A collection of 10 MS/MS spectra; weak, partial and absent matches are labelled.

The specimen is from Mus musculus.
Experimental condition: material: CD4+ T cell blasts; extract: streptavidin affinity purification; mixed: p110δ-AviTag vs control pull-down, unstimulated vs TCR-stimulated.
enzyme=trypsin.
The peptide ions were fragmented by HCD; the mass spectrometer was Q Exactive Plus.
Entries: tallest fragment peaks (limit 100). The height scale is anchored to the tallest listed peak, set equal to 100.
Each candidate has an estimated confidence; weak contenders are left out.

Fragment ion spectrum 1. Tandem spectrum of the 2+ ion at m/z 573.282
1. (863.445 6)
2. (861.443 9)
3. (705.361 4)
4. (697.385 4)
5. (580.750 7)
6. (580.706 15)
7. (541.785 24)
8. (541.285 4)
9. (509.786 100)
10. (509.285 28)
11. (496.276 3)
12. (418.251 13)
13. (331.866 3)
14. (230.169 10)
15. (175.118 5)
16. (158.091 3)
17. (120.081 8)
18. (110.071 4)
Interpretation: no reliable match

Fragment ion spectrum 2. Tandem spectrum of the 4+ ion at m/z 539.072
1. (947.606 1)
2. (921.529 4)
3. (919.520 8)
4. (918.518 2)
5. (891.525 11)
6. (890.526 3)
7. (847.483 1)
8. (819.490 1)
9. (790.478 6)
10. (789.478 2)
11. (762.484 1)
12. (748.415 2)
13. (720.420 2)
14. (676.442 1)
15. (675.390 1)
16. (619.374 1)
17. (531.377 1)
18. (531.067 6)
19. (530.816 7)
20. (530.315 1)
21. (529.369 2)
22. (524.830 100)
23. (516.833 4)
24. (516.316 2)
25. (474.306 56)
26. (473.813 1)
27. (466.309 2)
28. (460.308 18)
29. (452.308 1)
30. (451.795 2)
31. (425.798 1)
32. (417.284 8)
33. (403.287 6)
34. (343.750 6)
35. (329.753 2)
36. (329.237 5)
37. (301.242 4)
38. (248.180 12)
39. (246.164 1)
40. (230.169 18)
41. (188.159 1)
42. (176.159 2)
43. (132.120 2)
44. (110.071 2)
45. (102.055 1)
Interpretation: unassigned

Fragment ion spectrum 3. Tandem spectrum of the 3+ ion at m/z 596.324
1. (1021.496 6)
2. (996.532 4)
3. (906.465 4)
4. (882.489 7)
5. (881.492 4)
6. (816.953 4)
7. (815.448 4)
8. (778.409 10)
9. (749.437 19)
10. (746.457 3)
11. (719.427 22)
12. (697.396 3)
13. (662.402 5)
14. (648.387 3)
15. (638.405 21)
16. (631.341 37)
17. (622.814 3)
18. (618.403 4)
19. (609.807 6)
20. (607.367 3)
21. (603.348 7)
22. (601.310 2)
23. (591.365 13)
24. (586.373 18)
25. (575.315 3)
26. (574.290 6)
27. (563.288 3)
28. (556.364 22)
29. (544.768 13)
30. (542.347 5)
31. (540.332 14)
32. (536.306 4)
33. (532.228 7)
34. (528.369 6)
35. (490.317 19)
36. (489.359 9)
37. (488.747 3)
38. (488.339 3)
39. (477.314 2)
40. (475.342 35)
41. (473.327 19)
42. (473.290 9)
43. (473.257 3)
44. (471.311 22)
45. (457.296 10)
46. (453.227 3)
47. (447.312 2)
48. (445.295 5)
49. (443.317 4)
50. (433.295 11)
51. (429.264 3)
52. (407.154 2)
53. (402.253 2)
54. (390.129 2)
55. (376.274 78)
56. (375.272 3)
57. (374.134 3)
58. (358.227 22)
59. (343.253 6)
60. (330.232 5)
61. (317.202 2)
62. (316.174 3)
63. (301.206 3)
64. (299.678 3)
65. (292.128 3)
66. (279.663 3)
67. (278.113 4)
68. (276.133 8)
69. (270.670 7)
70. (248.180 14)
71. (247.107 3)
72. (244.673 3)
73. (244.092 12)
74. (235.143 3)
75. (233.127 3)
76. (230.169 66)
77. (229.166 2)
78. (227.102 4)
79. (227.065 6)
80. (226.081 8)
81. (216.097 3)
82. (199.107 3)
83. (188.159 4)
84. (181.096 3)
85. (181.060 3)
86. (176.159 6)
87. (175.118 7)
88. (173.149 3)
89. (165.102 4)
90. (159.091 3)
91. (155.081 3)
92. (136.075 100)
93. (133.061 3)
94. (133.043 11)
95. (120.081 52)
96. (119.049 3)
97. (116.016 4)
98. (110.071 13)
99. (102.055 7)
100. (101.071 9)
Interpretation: [+229.1629]-QLC[+57.0215]FQDQYVK[+229.1629] (very high, 98%)
Mods: a TMT 6/10/11-plex tag on the N-terminus, carbamidomethylation on C3 and a TMT 6/10/11-plex tag on K10
Species: Mus musculus
Fragment ions: immonium Q = 101.071; immonium F = 120.081; immonium C(cam) = 133.043; immonium Y = 136.075; internal-QD-28 = 216.097; whole tag = 230.169; internal-QD = 244.092; internal-FQ = 276.133; internal-QY = 292.128; a1 = 330.232; b1 = 358.227; y1 = 376.274; internal-DQY = 407.154; a2 = 443.317; b2 = 471.311; y2 = 475.342; a3 = 603.348; b3 = 631.341; y3 = 638.405; y4-17 = 749.437; b4 = 778.409; y5 = 881.492; b5 = 906.465; b6 = 1021.496

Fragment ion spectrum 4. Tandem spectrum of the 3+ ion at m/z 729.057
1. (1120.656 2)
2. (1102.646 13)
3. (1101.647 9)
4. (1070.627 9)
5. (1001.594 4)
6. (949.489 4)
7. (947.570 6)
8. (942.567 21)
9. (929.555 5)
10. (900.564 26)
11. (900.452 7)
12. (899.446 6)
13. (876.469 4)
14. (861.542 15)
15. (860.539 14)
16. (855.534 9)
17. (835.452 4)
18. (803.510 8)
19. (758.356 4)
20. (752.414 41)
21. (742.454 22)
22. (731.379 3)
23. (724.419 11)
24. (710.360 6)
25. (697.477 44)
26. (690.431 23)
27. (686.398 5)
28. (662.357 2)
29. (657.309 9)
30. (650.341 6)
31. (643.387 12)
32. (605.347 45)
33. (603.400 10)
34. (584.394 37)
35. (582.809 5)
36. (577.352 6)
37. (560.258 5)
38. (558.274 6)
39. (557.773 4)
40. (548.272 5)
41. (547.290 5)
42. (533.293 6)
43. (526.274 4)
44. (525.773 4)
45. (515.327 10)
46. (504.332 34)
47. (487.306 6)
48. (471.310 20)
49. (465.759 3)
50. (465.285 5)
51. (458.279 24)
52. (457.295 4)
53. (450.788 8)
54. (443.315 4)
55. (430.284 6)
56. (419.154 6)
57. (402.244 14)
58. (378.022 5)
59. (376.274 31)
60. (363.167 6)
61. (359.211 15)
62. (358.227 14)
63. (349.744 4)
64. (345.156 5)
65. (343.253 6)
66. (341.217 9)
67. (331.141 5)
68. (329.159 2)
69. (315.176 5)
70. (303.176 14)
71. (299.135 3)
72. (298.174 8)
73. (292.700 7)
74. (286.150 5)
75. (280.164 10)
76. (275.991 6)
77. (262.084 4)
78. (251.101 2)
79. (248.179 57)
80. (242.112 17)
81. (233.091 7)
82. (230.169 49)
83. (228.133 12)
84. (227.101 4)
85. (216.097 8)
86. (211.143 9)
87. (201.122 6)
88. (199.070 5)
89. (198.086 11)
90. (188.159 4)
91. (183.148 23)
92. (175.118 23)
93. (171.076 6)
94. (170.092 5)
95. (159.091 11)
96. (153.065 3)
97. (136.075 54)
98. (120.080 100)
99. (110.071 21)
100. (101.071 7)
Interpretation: unknown

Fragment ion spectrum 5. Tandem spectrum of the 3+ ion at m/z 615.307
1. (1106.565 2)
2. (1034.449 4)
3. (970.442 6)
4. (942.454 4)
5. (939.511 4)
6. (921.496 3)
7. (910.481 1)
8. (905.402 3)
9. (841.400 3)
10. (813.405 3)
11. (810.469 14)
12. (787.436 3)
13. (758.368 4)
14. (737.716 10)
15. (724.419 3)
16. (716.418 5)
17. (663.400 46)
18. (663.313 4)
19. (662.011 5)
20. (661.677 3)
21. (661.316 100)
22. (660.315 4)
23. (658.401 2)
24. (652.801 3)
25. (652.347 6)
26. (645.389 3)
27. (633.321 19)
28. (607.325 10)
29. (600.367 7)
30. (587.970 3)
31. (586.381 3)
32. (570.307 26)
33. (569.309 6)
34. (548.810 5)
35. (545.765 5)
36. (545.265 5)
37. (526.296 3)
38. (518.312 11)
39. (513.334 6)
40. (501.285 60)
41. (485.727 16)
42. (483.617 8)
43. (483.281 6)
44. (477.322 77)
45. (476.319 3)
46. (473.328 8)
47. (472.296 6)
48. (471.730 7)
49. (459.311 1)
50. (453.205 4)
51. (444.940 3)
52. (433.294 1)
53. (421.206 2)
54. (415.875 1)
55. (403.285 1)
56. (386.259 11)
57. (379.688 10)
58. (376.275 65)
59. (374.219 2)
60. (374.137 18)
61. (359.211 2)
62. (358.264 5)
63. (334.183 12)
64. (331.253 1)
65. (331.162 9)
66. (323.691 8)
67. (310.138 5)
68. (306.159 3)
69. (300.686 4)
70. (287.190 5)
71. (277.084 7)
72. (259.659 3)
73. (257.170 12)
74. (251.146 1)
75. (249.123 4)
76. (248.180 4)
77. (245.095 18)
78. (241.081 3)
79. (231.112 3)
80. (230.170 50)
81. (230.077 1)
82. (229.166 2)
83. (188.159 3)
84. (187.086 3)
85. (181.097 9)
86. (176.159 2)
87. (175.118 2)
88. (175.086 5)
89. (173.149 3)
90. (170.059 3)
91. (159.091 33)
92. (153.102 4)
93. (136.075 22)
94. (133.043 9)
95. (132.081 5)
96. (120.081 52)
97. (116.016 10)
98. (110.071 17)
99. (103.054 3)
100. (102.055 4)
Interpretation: none found

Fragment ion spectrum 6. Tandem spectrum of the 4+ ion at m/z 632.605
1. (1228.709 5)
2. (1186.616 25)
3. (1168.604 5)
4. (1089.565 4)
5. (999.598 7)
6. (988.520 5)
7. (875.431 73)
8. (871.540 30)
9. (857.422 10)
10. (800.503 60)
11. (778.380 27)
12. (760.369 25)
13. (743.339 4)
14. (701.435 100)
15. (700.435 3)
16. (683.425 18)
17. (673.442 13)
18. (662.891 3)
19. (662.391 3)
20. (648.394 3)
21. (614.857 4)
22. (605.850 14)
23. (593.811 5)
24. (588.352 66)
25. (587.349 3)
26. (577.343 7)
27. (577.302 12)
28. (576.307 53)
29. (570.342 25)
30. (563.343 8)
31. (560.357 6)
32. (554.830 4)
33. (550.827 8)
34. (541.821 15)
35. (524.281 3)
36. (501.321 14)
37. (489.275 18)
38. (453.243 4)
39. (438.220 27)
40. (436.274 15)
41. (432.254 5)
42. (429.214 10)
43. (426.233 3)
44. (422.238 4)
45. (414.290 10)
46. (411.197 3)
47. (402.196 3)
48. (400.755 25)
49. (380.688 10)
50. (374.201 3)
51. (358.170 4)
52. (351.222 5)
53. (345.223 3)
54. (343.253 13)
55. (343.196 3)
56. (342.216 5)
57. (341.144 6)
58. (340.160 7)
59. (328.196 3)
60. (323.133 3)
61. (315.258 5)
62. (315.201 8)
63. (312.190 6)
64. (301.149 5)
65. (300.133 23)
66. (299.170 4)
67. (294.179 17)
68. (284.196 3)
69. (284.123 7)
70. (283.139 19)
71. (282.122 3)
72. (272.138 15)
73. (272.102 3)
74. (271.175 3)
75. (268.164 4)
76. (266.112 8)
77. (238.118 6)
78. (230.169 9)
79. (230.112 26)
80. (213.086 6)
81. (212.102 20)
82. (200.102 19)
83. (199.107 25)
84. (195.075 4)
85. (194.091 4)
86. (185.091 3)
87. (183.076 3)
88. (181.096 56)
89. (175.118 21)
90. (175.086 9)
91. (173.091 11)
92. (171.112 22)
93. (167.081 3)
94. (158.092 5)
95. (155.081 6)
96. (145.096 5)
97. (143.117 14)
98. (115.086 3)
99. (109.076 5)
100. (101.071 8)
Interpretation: none found

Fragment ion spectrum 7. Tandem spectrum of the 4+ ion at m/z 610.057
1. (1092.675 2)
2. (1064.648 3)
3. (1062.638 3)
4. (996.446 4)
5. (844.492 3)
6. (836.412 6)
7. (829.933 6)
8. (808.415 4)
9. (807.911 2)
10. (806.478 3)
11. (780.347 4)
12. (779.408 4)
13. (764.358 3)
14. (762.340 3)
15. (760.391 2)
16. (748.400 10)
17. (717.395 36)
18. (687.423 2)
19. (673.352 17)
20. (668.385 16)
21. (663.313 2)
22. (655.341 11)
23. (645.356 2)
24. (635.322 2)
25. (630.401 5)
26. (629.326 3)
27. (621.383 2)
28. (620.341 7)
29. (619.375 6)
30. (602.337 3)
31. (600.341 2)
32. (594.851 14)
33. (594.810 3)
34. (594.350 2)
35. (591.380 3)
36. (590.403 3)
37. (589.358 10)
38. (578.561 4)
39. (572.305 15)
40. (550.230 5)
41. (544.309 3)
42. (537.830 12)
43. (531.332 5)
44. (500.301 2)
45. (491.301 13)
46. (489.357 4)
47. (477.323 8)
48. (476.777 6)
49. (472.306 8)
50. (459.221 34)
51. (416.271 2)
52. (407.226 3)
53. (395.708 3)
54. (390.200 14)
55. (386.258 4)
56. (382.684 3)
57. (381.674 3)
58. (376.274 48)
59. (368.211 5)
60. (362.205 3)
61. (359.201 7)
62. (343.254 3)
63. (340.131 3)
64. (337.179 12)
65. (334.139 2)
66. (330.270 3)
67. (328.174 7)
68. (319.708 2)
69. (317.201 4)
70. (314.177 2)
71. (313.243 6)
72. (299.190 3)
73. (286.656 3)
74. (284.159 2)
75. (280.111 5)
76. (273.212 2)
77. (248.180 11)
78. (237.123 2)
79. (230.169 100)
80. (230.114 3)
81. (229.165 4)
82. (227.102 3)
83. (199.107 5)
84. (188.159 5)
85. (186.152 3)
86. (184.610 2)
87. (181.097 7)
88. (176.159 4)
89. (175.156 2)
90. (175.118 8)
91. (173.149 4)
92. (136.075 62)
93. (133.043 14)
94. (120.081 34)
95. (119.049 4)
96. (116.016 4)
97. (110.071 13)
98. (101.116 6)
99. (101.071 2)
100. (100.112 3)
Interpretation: no confident match

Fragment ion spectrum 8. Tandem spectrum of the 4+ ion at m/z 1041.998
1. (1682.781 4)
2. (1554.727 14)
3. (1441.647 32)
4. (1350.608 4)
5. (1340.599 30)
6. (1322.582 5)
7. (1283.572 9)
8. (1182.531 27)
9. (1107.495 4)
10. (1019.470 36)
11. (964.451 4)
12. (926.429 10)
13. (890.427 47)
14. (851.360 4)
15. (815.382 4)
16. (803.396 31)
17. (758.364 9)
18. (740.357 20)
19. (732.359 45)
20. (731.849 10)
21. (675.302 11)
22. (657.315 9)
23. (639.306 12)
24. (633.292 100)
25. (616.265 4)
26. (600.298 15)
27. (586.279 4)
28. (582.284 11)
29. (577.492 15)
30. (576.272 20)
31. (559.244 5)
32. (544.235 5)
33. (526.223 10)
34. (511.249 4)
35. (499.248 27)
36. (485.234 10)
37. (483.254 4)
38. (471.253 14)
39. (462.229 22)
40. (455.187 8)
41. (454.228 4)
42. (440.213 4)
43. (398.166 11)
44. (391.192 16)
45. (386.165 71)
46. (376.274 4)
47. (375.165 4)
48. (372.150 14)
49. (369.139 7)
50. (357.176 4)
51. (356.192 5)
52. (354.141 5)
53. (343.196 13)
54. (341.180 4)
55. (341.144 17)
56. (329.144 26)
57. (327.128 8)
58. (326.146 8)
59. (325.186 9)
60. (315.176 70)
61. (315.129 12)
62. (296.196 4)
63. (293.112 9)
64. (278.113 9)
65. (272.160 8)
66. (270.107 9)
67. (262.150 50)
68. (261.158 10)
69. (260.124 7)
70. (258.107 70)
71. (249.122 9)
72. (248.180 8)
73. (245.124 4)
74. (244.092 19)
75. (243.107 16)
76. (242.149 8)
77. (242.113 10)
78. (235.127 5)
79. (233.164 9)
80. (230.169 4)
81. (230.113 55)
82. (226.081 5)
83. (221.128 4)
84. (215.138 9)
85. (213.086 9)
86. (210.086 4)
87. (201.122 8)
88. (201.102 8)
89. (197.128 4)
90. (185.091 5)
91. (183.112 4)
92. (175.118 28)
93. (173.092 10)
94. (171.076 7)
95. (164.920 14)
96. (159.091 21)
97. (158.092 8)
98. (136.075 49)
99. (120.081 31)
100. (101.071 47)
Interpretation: none found

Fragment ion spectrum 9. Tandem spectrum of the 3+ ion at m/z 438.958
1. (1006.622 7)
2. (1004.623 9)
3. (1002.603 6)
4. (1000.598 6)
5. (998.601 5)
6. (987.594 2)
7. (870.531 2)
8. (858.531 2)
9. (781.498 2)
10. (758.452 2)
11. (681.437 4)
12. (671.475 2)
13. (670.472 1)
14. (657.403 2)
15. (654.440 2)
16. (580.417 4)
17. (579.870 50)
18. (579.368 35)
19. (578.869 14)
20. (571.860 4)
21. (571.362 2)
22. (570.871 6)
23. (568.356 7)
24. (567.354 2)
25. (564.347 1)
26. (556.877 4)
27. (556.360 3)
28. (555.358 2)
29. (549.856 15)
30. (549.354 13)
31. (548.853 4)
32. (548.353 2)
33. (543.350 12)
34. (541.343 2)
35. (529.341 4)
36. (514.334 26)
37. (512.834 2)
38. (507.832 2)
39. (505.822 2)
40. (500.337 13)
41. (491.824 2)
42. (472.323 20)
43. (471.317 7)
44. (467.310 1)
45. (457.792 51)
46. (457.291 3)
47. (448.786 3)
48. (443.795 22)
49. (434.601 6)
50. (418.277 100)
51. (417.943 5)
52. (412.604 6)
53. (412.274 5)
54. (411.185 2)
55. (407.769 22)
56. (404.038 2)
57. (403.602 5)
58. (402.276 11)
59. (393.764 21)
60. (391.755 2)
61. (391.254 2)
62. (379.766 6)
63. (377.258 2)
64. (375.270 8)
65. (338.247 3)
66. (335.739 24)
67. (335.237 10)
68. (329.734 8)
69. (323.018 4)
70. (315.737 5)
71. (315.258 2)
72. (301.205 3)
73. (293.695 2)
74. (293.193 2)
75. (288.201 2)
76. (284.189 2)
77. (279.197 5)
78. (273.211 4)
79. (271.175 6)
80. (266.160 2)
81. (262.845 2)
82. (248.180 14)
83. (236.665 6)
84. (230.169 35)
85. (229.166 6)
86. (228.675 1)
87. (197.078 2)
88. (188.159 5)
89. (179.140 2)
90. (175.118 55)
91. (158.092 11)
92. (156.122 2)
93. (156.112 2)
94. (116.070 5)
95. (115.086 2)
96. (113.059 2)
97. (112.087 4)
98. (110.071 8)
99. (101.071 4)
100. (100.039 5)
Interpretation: [+229.1629]-AK[+229.1629]QQLLR (high, 85%); or other (very low, 15%)
Mods: a TMT 6/10/11-plex tag on the N-terminus and a TMT 6/10/11-plex tag on K2
Species: Mus musculus
Fragment ions: immonium Q = 101.071; immonium R-17 = 112.087; y1-17 = 158.092; y1 = 175.118; whole tag = 230.169; y2-17 = 271.175; a1 = 273.211; y2 = 288.201; b1 = 301.205; b2^2+ = 329.734; b3^2+ = 393.764; b4-18^2+ = 448.786; b4^2+ = 457.792; b5-17^2+ = 505.822; y6^2+ = 507.832; b5^2+ = 514.334; y4 = 529.341; b6^2+ = 570.871; y5 = 657.403

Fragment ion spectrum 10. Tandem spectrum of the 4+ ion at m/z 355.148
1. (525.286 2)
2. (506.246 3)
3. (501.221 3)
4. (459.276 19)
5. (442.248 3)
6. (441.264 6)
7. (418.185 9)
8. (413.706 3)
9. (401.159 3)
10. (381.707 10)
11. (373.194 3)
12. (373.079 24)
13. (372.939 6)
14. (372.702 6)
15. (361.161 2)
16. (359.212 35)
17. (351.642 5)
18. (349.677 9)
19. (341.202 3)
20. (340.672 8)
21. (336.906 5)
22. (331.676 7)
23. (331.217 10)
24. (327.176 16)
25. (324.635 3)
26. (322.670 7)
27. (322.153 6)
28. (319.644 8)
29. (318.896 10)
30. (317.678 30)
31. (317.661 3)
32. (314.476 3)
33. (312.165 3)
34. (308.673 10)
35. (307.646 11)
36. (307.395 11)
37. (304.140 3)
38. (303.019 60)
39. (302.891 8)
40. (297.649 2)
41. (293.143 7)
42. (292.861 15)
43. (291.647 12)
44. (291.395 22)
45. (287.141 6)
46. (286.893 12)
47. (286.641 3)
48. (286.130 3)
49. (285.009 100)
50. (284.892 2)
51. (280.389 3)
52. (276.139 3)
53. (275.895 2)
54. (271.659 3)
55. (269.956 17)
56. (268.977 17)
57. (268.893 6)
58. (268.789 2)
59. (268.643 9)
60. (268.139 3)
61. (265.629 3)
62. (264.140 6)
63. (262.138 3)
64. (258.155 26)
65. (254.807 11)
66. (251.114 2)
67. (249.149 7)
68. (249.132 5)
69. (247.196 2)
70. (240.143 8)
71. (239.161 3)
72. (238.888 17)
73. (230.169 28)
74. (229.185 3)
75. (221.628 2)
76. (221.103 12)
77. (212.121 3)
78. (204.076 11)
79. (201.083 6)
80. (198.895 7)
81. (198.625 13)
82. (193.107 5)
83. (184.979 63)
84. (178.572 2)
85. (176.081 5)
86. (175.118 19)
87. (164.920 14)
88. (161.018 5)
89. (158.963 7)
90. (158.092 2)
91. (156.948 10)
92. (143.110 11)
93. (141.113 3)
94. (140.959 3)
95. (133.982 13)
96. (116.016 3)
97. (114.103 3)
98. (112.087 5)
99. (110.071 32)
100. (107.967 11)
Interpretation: none found